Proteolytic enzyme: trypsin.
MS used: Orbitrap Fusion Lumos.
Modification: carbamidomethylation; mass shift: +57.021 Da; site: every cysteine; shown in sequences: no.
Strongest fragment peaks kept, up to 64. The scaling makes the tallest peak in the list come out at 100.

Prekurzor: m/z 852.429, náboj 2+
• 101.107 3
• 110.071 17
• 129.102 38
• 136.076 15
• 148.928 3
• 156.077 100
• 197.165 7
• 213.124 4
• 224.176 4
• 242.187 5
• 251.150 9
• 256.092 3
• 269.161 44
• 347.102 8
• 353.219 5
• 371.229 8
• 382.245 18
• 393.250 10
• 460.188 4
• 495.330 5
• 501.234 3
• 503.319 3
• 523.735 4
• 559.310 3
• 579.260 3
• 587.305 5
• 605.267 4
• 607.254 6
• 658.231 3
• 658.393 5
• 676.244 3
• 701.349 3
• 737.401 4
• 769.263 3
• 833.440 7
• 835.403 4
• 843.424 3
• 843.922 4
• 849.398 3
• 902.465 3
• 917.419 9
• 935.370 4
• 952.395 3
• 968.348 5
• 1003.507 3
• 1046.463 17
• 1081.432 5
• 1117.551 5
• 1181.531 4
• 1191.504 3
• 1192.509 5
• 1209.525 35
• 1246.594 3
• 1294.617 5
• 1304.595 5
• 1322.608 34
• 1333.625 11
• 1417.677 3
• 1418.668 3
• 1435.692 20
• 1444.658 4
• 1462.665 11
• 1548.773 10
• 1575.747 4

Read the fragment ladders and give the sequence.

With a charge of 2+, the precursor at m/z 852.429 amounts to 1702.843 Da as a neutral molecule.

y ladder from the C-terminus, baseline water + proton = 19.018:
y1 156.077: +137.059 = H
y2 269.161: +113.084 = L/I
y3 382.245: +113.084 = L/I
y4 495.330: +113.085 = L/I
y5 658.393: +163.063 = Y
y7 902.465: +244.072 = a gap that may be D + E, or M(+15.99) + P (this step gives no order)
y8 1003.507: +101.042 = T
y9 1117.551: +114.044 = N
y10 1246.594: +129.043 = E
y11 1333.625: +87.031 = S
y12 1462.665: +129.040 = E
y13 1575.747: +113.082 = L/I
Taking the last y ion from MH+ leaves 128.10 = K

The b series goes from the N-terminus, and its starting value is a proton (1.007):
b2 242.187: +241.180 = a gap that may be K + L/I (this step gives no order)
b3 371.229: +129.042 = E
b5 587.305: +216.076 = a gap that may be D + T, or E + S (this step gives no order)
b6 701.349: +114.044 = N
b8 917.419: +216.070 = a gap that may be D + T, or E + S (this step gives no order)
b9 1046.463: +129.044 = E
b10 1209.525: +163.062 = Y
b11 1322.608: +113.083 = L/I
b12 1435.692: +113.084 = L/I
b13 1548.773: +113.081 = L/I
From: last b ion; to: whole peptide (MH+ - H2O); difference: 137.07 = H

From b 917.419, y 902.465 and the neutral mass: 115.03 = D

Peptide matched to the spectrum: KIESENTDEYIILH, computed mass 1702.841 Da. These steps cannot tell L from I.

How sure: secure
Peak labels:
a1 101.107
immonium H 110.071
immonium Y 136.076
y1 156.077
b2-H2O 224.176
b2 242.187
y2-H2O 251.150
y2 269.161
b3-H2O 353.219
b3 371.229
y3 382.245
y4 495.330
int YIIL 503.319
b9++ 523.735
a5 559.310
b5 587.305
b10++ 605.267
y5 658.393
b6 701.349
prec-H2O++ 843.424
prec-NH3++ 843.922
y7 902.465
b8 917.419
y8 1003.507
b9 1046.463
y9 1117.551
a10 1181.531
b10-H2O 1191.504
b10-NH3 1192.509
b10 1209.525
y10 1246.594
a11 1294.617
b11-H2O 1304.595
b11 1322.608
y11 1333.625
b12-H2O 1417.677
b12-NH3 1418.668
b12 1435.692
y12-H2O 1444.658
y12 1462.665
b13 1548.773
y13 1575.747